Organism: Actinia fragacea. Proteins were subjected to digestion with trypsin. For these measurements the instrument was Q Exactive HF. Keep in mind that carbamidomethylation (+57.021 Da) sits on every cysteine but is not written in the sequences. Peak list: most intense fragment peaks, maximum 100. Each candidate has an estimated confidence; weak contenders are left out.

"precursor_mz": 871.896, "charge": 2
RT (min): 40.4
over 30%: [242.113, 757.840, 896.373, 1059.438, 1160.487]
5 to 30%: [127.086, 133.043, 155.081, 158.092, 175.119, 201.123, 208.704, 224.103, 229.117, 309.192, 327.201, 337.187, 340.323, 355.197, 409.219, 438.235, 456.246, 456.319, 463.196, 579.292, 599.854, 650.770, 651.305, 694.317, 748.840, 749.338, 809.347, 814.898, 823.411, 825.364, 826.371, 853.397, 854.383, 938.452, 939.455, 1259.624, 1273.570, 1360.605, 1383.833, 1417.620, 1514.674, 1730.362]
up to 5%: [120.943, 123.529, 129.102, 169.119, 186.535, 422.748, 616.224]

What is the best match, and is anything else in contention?
VEPGSITYSDDTAMTR, confident, 99%

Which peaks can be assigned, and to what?
1160.487 [y10] | 757.840 [y14++] | 896.373 [y8] | 1059.438 [y9] | 242.113 [internal PGS] | 1417.620 [y13] | 201.123 [a2] | 579.292 [y5] | 1514.674 [y14] | 1273.570 [y11] | 355.197 [internal PGSI] | 175.119 [y1] | 694.317 [y6] | 224.103 [internal PGS-H2O] | 155.081 [internal PG] | 1360.605 [y12] | 749.338 [y14-H2O++ isotope] | 748.840 [y14-H2O++] | 809.347 [y7] | 456.246 [internal PGSIT] | 229.117 [b2] | 158.092 [y1-NH3] | 127.086 [internal PG-CO]